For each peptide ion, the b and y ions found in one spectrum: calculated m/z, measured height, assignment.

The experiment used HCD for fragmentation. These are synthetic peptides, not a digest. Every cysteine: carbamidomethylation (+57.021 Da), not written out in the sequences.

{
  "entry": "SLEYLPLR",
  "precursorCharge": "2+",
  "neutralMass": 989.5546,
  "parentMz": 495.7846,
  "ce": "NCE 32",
  "peaks": {"175.119": [18, "y1"], "201.123": [43, "b2"], "288.203": [4, "y2"], "330.166": [15, "b3"], "385.256": [50, "y3"], "493.229": [3, "b4"], "498.340": [29, "y4"], "661.403": [70, "y5"], "790.446": [100, "y6"]}
}

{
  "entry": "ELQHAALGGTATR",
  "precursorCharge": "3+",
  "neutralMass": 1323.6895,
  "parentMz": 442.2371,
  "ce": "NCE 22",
  "peaks": {"174.106": [1, "y3²⁺"], "175.119": [2, "y1"], "224.629": [8, "y4²⁺"], "243.134": [2, "b2"], "253.140": [4, "y5²⁺"], "276.167": [8, "y2"], "281.651": [2, "y6²⁺"], "290.148": [1, "b5²⁺"], "325.666": [5, "b6²⁺"], "338.193": [9, "y7²⁺"], "347.204": [27, "y3"], "371.193": [1, "b3"], "373.711": [2, "y8²⁺"], "382.208": [4, "b7²⁺"], "410.719": [2, "b8²⁺"], "439.230": [1, "b9²⁺"], "448.251": [14, "y4"], "477.759": [3, "y10²⁺"], "489.754": [1, "b10²⁺"], "505.273": [28, "y5"], "508.251": [1, "b4"], "525.272": [1, "b11²⁺"], "541.789": [5, "y11²⁺"], "562.294": [100, "y6"], "579.289": [4, "b5"], "598.331": [2, "y12²⁺"], "650.326": [29, "b6"], "675.378": [10, "y7"], "746.416": [7, "y8"], "763.410": [7, "b7"], "817.453": [1, "y9"], "820.431": [3, "b8"], "877.453": [2, "b9"]}
}

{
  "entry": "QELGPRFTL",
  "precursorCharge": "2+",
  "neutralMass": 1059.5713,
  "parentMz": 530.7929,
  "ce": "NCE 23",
  "peaks": {"132.102": [24, "y1"], "233.150": [19, "y2"], "258.108": [41, "b2"], "317.190": [5, "y5²⁺"], "345.700": [20, "y6²⁺"], "371.193": [17, "b3"], "380.218": [5, "y3"], "402.242": [37, "y7²⁺"], "414.722": [2, "b7²⁺"], "428.214": [4, "b4"], "465.246": [16, "b8²⁺"], "466.764": [1, "y8²⁺"], "536.319": [4, "y4"], "633.372": [53, "y5"], "681.368": [2, "b6"], "690.393": [100, "y6"], "803.477": [72, "y7"], "828.436": [3, "b7"], "929.484": [4, "b8"], "932.520": [6, "y8"]}
}

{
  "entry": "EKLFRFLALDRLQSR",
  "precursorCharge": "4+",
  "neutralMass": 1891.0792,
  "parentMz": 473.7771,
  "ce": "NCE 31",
  "peaks": {"175.119": [1, "y1"], "252.150": [1, "y4²⁺"], "258.145": [1, "b2"], "262.151": [1, "y2"], "320.186": [1, "y8³⁺"], "330.201": [8, "y5²⁺"], "371.229": [1, "b3"], "387.714": [2, "y6²⁺"], "390.210": [2, "y3"], "444.257": [9, "y7²⁺"], "458.937": [12, "y11³⁺"], "479.775": [32, "y8²⁺"], "503.294": [2, "y4"], "503.298": [2, "b8²⁺"], "507.960": [44, "y12³⁺"], "536.317": [8, "y9²⁺"], "545.654": [100, "y13³⁺"], "573.330": [1, "b14³⁺"], "588.353": [7, "y14³⁺"], "609.851": [5, "y10²⁺"], "674.398": [1, "b5"], "687.902": [1, "y11²⁺"]}
}

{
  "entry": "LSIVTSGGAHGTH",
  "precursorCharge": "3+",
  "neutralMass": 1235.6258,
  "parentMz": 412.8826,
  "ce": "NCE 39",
  "peaks": {"156.077": [77, "y1"], "201.123": [100, "b2"], "226.106": [13, "y4²⁺"], "257.124": [17, "y2"], "261.625": [5, "y5²⁺"], "290.135": [9, "y6²⁺"], "314.146": [54, "y3"], "314.207": [3, "b3"], "318.646": [24, "y7²⁺"], "362.162": [30, "y8²⁺"], "412.686": [9, "y9²⁺"], "451.205": [44, "y4"], "522.242": [11, "y5"], "579.263": [12, "y6"], "636.285": [30, "y7"], "723.317": [35, "y8"], "824.365": [21, "y9"], "923.433": [5, "y10"]}
}

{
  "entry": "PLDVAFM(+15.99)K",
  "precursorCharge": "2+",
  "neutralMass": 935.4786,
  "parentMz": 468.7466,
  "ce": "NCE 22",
  "peaks": {"147.113": [18, "y1"], "211.144": [60, "b2"], "294.148": [12, "y2"], "326.171": [22, "b3"], "425.239": [12, "b4"], "441.217": [20, "y3"], "496.277": [5, "b5"], "512.254": [21, "y4"], "611.322": [14, "y5"], "726.349": [100, "y6"], "839.433": [38, "y7"]}
}

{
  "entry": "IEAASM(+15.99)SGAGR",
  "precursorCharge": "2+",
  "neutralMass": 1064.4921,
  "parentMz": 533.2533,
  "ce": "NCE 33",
  "peaks": {"175.119": [15, "y1"], "232.140": [4, "y2"], "243.134": [94, "b2"], "297.637": [3, "y6²⁺"], "314.171": [34, "b3"], "341.153": [16, "y7²⁺"], "360.199": [11, "y4"], "376.671": [4, "y8²⁺"], "385.208": [4, "b4"], "412.190": [7, "y9²⁺"], "447.231": [34, "y5"], "594.266": [18, "y6"], "681.298": [61, "y7"], "752.336": [40, "y8"], "823.373": [100, "y9"], "952.415": [31, "y10"]}
}

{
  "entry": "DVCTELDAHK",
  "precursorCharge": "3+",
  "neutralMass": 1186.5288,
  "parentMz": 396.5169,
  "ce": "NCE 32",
  "peaks": {"147.113": [72, "y1"], "178.108": [17, "y3²⁺"], "215.103": [46, "b2"], "284.172": [80, "y2"], "355.209": [91, "y3"], "375.133": [8, "b3"], "470.236": [94, "y4"], "487.224": [20, "y8²⁺"], "583.320": [100, "y5"], "712.362": [82, "y6"], "813.410": [38, "y7"]}
}

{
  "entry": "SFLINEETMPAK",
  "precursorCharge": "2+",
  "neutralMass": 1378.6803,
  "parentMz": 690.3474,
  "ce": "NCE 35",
  "peaks": {"147.113": [36, "y1"], "218.150": [9, "y2"], "235.108": [100, "b2"], "315.203": [89, "y3"], "348.192": [41, "b3"], "446.243": [14, "y4"], "547.291": [13, "y5"], "676.333": [12, "y6"], "805.376": [11, "y7"], "833.404": [4, "b7"], "919.419": [42, "y8"], "1032.503": [26, "y9"], "1145.587": [11, "y10"]}
}

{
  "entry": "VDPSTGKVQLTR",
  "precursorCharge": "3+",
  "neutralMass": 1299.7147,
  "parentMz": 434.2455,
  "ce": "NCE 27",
  "peaks": {"175.119": [4, "y1"], "215.103": [21, "b2"], "276.167": [3, "y2"], "308.692": [2, "y5²⁺"], "372.740": [2, "y6²⁺"], "389.251": [7, "y3"], "401.251": [7, "y7²⁺"], "451.775": [30, "y8²⁺"], "495.291": [72, "y9²⁺"], "517.309": [12, "y4"], "543.817": [100, "y10²⁺"], "601.330": [12, "y11²⁺"], "616.378": [14, "y5"], "744.473": [3, "y6"], "801.494": [8, "y7"], "902.542": [8, "y8"], "989.574": [6, "y9"]}
}